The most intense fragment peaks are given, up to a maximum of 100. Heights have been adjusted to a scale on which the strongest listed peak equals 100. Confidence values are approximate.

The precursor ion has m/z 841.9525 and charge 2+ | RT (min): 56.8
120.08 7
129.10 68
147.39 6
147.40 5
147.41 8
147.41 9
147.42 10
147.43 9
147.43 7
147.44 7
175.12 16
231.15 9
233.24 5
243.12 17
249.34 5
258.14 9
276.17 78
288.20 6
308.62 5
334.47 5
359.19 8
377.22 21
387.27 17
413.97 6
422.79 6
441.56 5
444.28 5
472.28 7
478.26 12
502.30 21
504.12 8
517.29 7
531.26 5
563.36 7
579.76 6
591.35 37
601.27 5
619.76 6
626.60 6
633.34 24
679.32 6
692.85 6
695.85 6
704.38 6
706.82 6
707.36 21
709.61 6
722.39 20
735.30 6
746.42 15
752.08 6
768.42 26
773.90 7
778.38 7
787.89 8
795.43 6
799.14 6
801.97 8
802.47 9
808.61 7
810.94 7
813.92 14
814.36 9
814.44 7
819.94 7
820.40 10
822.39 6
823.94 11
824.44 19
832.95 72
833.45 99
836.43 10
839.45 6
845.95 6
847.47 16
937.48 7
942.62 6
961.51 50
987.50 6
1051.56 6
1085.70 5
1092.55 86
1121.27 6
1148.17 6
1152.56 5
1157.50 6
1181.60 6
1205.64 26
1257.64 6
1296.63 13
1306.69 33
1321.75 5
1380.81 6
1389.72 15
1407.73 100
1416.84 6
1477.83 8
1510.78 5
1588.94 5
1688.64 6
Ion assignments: {"1407.73": "y12", "833.45": "parent-H2O^2+i", "1092.55": "y9", "276.17": "b2", "832.95": "parent-H2O^2", "961.51": "y8", "591.35": "b5", "1306.69": "y11", "768.42": "y13^2", "1205.64": "y10", "633.34": "y5", "377.22": "b3", "502.30": "y4", "722.39": "b6", "387.27": "y3", "847.47": "y7", "175.12": "y1", "746.42": "y6", "1389.72": "y12-H2O", "1296.63": "b11", "478.26": "b4", "836.43": "b7", "120.08": "immonium F", "937.48": "b8", "563.36": "a5", "1181.60": "b10", "695.85": "y12-NH3^2", "288.20": "y2", "444.28": "internal KTTL"}
First choice: FKTTLMNTLMDVLR
Match confidence: 99%
Formula: C74H127N19O21S2
Theoretical neutral mass: 1681.8895 Da
Share of listed intensity explained: 60%
Bond coverage: 13 of 13
Order not shown by the fragments: none

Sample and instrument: Fragmentation by HCD. These are synthetic peptides, not a digest.